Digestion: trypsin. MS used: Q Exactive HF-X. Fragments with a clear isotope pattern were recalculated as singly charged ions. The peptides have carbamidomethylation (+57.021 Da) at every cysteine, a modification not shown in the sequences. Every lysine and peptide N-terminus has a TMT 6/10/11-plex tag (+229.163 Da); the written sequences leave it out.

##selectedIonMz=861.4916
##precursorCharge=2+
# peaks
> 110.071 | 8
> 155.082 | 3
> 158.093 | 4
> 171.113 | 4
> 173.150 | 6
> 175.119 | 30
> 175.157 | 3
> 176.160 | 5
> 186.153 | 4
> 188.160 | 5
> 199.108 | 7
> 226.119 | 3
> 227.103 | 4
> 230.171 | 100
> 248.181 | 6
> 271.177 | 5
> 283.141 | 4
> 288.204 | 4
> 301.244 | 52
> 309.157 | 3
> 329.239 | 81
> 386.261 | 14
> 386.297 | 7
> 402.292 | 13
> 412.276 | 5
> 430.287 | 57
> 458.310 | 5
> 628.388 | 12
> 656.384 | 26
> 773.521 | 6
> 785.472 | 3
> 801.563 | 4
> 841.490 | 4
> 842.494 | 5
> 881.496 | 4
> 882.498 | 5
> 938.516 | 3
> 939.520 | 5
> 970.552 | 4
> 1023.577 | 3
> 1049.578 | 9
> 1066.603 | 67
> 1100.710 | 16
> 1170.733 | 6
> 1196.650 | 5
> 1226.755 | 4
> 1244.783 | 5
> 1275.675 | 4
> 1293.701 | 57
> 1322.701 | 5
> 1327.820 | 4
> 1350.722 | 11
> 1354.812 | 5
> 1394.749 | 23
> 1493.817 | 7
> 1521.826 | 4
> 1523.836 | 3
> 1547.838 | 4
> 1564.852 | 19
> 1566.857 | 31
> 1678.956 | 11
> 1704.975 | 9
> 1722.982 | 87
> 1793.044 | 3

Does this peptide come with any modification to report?
No, nothing to report.

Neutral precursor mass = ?
That works out to 1720.969 Da: (m/z − 1.00728) × 2.

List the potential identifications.
VTPEPGAGPTQGLLR [near certain]

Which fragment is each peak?
230.171 whole tag; 329.239 b1; 1066.603 y11; 430.287 b2; 301.244 a1; 175.119 y1; 656.384 b4; 402.292 a2; 628.388 a4; 1049.578 y11-17; 199.108 TP internal; 412.276 b2-18; 458.310 y4; 271.177 y2-17; 227.103 PE internal; 283.141 PGAG internal; 171.113 GL internal; 288.204 y2; 158.093 y1-17; 841.490 y8; 881.496 b7; 1275.675 y13-17; 155.082 PG internal; 938.516 b8; 226.119 PGA internal

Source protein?
Transcriptional repressor p66-alpha (GATAD2A, Q86YP4), residues 48 to 62.

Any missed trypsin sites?
No.

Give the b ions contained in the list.
b1, b2, b4, b7 and b8.